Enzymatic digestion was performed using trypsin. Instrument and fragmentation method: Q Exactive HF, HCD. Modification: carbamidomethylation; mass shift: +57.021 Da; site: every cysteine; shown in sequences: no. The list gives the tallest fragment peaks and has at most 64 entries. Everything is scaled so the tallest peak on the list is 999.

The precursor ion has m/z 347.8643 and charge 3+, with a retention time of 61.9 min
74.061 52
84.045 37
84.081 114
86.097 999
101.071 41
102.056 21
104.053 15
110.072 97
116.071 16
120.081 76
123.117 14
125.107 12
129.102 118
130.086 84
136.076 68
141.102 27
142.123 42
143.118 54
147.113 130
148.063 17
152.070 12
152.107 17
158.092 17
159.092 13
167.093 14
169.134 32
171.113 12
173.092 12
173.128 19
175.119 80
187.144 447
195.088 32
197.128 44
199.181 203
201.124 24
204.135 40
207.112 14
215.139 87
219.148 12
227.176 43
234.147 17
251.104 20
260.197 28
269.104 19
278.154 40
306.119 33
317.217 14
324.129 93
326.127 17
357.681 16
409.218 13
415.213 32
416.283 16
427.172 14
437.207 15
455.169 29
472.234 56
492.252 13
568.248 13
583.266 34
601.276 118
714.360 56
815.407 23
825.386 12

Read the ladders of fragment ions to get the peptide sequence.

Precursor neutral mass is 1040.571 Da (m/z 347.8643, charge state 3+).

y series read C-terminus first; origin at water plus a proton (19.018):
y1 147.113: +128.095 = K
y2 278.154: +131.041 = M
y3 415.213: +137.059 = H
y4 472.234: +57.021 = G
y5 601.276: +129.042 = E
y6 714.360: +113.084 = L/I
y7 815.407: +101.047 = T
Gap between the last y ion and the whole peptide (MH+): 226.17 = possibly L/I + L/I

So far the sequence reads {226.17}TLEGHMK, with masses in place of the unread parts. L = Leu or Ile.

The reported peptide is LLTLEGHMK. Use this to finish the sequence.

The gap of 226.17 is LL, calculated 226.168.
Its calculated mass is 1040.569 Da, and the precursor gives 1040.571.

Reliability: firm, 99%
Peak labels: 86.10 (imm(L/I)); 187.14 (internal-LT-CO); 199.18 (a2); 147.11 (y1); 129.10 (y1-H2O); 601.28 (y5); 84.08 (imm(K-NH3)); 110.07 (imm(H)); 324.13 (internal-EGH); 215.14 (internal-LT); 130.09 (y1-NH3); 472.23 (y4); 714.36 (y6); 74.06 (y1^2); 197.13 (internal-LT-H2O); 227.18 (b2); 278.15 (y2); 84.05 (imm(E-H2O)); 583.27 (y5-H2O); 306.12 (internal-EGH-H2O); 195.09 (internal-GH); 415.21 (y3); 455.17 (internal-EGHM); 815.41 (y7); 102.06 (imm(E)); 269.10 (internal-HM); 326.13 (internal-GHM); 357.68 (y6^2); 104.05 (imm(M)); 167.09 (internal-GH-CO)